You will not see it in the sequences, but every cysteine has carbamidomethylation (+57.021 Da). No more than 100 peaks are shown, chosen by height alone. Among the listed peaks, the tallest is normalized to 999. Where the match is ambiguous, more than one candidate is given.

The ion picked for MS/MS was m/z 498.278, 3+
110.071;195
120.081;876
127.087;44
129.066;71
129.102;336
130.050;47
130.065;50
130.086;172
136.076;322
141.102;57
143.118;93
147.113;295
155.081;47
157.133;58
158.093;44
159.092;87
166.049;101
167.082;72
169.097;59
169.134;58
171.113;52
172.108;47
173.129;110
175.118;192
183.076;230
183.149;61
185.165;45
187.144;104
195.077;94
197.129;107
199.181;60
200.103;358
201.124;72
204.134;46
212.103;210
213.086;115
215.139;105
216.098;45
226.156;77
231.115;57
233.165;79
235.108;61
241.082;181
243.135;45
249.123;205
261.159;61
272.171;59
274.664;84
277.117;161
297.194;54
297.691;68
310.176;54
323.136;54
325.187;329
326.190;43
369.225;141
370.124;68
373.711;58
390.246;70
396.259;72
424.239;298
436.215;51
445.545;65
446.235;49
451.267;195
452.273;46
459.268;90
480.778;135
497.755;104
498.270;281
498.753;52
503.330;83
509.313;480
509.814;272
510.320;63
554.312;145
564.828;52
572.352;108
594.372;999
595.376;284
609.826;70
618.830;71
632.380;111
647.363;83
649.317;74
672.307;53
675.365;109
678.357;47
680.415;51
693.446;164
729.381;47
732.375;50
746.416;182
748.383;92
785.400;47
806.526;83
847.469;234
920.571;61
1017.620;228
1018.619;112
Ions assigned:
175.118  y1 +R
272.171  y2 +P
369.225  y3 +P
594.372  y5 +PK
297.691  y5^2
693.446  y6 +V
806.526  y7 +L
920.571  y8 +N
1017.620  y9 +P
509.313  y9^2
647.363  y11^2 +FE
200.103  b2 +AQ
158.093  y1-17
564.828  y10-18^2
183.076  b2-17
172.108  a2
325.187  internal PNL
120.081  immonium F
326.190  internal PNL M+1
509.814  y9^2 M+1
510.320  y9^2 M+2
595.376  y5 M+1
1018.619  y9 M+1
Proposed sequence: AQFEPNLVPKPPR - very strong, 99%
Elemental formula: C69H109N19O18
Monoisotopic mass: 1491.8198 Da
Matched intensity: 40%
Bond coverage: 9 of 12
Neutral mass: 1491.812 Da
Likely interfering peptide: EEEFLTNELSRK (3+, m/z 498.92): y1 147.113, y3 390.246, y4 503.330, y6 746.416, y7 847.469

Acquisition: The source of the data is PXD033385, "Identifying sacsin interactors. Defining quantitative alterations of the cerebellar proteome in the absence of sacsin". The study's record names Homo sapiens and Mus musculus. The protein sample was treated with trypsin for digestion. Fragmented by HCD.